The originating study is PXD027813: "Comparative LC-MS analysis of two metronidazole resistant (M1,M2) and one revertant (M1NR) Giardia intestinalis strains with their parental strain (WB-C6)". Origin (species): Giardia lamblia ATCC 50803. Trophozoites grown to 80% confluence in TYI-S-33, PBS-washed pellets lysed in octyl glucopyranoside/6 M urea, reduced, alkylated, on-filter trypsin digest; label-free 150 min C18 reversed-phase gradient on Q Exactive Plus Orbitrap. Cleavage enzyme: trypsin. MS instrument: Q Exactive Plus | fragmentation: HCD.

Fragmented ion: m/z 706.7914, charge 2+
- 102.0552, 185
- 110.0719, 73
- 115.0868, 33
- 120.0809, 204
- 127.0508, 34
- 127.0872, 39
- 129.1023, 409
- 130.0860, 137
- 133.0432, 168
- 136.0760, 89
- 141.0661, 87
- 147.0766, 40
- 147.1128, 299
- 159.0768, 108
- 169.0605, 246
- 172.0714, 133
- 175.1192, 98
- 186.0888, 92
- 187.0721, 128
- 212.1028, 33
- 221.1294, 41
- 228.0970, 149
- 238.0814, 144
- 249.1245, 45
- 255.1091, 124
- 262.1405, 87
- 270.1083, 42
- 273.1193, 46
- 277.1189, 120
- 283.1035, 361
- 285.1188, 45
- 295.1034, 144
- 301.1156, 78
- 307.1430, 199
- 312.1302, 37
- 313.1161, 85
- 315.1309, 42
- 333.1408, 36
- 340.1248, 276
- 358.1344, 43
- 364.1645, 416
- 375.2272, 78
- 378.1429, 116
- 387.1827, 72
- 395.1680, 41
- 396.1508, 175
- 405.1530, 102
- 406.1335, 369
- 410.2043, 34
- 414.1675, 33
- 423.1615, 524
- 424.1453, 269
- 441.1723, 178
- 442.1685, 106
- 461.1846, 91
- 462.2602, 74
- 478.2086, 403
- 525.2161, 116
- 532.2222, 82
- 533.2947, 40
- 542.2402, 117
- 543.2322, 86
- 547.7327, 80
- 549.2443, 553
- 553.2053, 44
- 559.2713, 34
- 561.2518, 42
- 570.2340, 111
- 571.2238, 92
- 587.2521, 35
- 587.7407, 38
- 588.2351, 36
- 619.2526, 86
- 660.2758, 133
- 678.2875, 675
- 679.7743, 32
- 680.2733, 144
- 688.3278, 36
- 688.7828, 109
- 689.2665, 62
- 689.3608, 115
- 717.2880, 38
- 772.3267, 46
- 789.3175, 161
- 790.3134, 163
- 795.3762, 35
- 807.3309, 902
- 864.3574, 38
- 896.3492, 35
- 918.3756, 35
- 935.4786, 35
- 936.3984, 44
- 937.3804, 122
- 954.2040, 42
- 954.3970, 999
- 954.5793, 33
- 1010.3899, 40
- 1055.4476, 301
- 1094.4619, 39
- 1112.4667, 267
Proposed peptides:
  EGNGTFEEANGC[Carbamidomethyl]K - near certain
Mods: carbamidomethylation on C12
Mass error: +0.6 ppm
Matched intensity: 63%
Bond coverage: 11 of 12
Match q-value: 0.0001
From protein: Phosphatidylinositol-4-phosphate 5-kinase (GL50803_0014628, A8B5S2)
Residues: 388-400
Taxon: Giardia intestinalis
What each peak is: y1 = 147.1128; y2 = 307.1430; y3 = 364.1645; y4 = 478.2086; y5 = 549.2443; y6 = 678.2875; y7 = 807.3309; y8 = 954.3970; y9 = 1055.4476; y10 = 1112.4667; b2 = 187.0721; b3 = 301.1156; b4 = 358.1344; y1-H2O = 129.1023; y1-NH3 = 130.0860; y4-NH3 = 461.1846; y5-NH3 = 532.2222; y6-H2O = 660.2758; y7-H2O = 789.3175; y7-H2O++ = 395.1680; y8-NH3 = 937.3804; y10-H2O = 1094.4619; y10-H2O++ = 547.7327; b2-H2O = 169.0605; b3-H2O = 283.1035; b4-H2O = 340.1248; b5-H2O = 441.1723; b6-H2O = 588.2351; b7-H2O = 717.2880; a1 = 102.0552; a2 = 159.0768; a3 = 273.1193; int GN = 172.0714; int AN = 186.0888; int TF-CO = 221.1294; int TF = 249.1245; int FE = 277.1189; int EAN = 315.1309; F immonium = 120.0809; C(cam) immonium = 133.0432